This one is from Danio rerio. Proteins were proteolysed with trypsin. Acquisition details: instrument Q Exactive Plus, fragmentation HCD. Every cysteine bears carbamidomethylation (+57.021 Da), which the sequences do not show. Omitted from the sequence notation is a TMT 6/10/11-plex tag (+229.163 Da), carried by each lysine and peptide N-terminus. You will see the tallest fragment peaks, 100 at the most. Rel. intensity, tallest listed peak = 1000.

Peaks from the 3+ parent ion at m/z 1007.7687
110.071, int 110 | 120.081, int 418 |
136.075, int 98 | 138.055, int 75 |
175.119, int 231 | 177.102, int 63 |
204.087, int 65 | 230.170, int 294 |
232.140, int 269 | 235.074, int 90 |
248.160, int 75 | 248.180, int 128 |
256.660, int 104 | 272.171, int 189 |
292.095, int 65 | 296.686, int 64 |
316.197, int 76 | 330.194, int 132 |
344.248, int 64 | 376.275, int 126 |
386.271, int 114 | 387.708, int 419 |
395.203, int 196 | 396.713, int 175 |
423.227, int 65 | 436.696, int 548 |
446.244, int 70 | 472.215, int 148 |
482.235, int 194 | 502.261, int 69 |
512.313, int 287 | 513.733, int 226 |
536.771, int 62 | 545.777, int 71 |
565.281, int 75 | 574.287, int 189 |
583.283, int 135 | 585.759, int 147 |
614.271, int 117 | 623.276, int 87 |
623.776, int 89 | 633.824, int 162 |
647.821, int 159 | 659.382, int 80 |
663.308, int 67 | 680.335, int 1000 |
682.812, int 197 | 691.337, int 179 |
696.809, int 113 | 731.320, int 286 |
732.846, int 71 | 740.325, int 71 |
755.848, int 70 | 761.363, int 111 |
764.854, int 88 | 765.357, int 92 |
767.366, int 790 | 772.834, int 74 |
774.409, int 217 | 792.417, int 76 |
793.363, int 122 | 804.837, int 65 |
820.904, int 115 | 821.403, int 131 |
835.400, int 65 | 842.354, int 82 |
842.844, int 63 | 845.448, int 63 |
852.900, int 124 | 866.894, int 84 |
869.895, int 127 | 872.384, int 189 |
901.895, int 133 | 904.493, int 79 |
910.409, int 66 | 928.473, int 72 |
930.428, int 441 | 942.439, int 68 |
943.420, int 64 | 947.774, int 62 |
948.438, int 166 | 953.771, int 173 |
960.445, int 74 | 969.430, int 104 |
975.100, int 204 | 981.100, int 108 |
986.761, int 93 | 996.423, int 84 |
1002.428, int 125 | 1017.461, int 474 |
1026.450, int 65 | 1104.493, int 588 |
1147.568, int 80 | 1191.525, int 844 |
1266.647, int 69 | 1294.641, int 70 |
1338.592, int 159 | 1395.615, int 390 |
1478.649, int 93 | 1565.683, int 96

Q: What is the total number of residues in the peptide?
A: 26 residues.

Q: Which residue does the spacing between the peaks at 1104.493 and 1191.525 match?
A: The gap equals 87.032 and corresponds to serine (S), which has a residue mass of 87.032.

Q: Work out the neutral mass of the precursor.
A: Take the m/z, subtract 1.00728, multiply what remains by 3, and you get 3020.284 Da.

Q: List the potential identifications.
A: RGS[+79.9663]FDATGSGFSM[+15.9949]GFSSSYSPTSYGR
Reliability: secure, 99%

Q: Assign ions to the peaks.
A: Imm-F at 120.081; Imm-Y at 136.075; y1 at 175.119; tag ion at 230.170; y2 at 232.140; int(SM[+15.9949]) at 235.074; b3-H3PO4 2+ at 256.660; int(SM[+15.9949]G) at 292.095; b4-H3PO4 2+ at 330.194; b1 at 386.271; b5-H3PO4 2+ at 387.708; y3 at 395.203; b6-H3PO4 2+ at 423.227; b5 2+ at 436.696; b6 2+ at 472.215; y4 at 482.235; b8-H3PO4 2+ at 502.261; b3-H3PO4 at 512.313; b7-H2O 2+ at 513.733; b9-H3PO4 2+ at 545.777; b10-H3PO4 2+ at 574.287; y5 at 583.283; b9-H2O 2+ at 585.759; b10-H2O 2+ at 614.271; b10 2+ at 623.276; b10 2+ isotope at 623.776; b11-H3PO4 2+ at 647.821; b4-H3PO4 at 659.382; y6-NH3 at 663.308; y6 at 680.335; b12-H3PO4 2+ at 691.337; b11 2+ at 696.809; b12-H2O 2+ at 731.320; b12 2+ at 740.325; b13-H3PO4 2+ at 764.854; b13-H3PO4 2+ isotope at 765.357; y7 at 767.366; b5-H3PO4 at 774.409; b14-H3PO4 2+ at 793.363; b13-H2O 2+ at 804.837; b14 2+ at 842.354; b6-H3PO4 at 845.448; b15-H3PO4 2+ at 866.894; b5 at 872.384; b16-H3PO4 2+ at 910.409; y8 at 930.428; b6 at 943.420; precursor-H3PO4 3+ at 975.100; y9 at 1017.461; b7-H2O at 1026.450; y10 at 1104.493; b10-H3PO4 at 1147.568; y11 at 1191.525; b11-H3PO4 at 1294.641; y12 at 1338.592; y13 at 1395.615; y14-CH4SO at 1478.649; y15-CH4SO at 1565.683

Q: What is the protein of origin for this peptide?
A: Plectin (pleca, A0A8M9P1W1), residues 4706 to 4731.

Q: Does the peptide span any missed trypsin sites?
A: The chain stayed uncut after R1, which makes 1.

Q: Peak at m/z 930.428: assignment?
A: The peak at m/z 930.428 belongs to y8, i.e. the last 8 residues (YSPTSYGR), charge 1+.

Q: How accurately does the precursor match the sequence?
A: Compared with the calculated m/z (1007.7690), the error amounts to -0.3 ppm.